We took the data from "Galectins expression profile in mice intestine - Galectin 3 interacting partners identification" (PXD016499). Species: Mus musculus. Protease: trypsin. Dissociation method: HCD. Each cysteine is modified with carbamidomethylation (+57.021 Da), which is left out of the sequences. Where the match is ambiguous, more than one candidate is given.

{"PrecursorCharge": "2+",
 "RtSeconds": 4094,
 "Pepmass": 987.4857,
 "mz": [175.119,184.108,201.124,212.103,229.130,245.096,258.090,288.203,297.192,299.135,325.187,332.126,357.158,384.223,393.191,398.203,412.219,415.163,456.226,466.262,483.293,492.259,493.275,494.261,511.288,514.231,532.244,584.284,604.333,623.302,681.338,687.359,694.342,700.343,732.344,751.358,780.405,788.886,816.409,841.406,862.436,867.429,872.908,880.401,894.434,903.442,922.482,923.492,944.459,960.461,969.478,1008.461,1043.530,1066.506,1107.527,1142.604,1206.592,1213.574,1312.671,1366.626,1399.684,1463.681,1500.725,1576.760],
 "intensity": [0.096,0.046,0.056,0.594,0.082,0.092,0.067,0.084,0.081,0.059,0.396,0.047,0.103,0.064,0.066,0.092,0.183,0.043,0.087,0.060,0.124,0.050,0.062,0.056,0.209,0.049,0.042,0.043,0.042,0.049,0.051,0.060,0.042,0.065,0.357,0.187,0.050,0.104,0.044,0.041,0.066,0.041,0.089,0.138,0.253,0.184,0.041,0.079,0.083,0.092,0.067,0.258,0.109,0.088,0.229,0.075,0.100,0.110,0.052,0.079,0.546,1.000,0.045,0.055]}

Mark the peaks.
* 175.119 = y1
* 184.108 = int. PN-CO
* 212.103 = int. PN
* 229.130 = y2-NH3
* 258.090 = int. PC
* 299.135 = int. SPN
* 325.187 = int. PNL
* 357.158 = int. PCV
* 393.191 = y3
* 398.203 = b4
* 412.219 = int. SPNL
* 456.226 = int. PCVV
* 483.293 = a5
* 492.259 = y4
* 493.275 = b5-H2O
* 494.261 = b5-NH3
* 511.288 = b5
* 584.284 = int. PCVVQ
* 623.302 = y5
* 681.338 = int. PNLPCV
* 687.359 = y7-CH4SO
* 694.342 = y6
* 700.343 = y13-CH4SO++
* 732.344 = y13++
* 751.358 = y7
* 788.886 = y14++
* 862.436 = y16-CH4SO++
* 880.401 = y8
* 894.434 = y16++
* 944.459 = y9-CH4SO
* 1008.461 = y9
* 1043.530 = y10-CH4SO
* 1107.527 = y10
* 1142.604 = y11-CH4SO
* 1206.592 = y11
* 1366.626 = y12
* 1399.684 = y13-CH4SO
* 1463.681 = y13
* 1576.760 = y14

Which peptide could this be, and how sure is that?
#1 VSPNLPCVVQEGAMVM[Oxidation]AR: 99%

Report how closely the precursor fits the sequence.
Using the theoretical m/z of 987.4839, one obtains an error of +1.8 ppm.

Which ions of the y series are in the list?
y1, y3, y4, y5, y6, y7, y8, y9, y10, y11, y12, y13, y14 and y16.

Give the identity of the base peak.
m/z 1463.681 is due to y13, that is, the last 13 residues (PCVVQEGAMVMAR), charge 1+.

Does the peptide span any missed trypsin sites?
None present.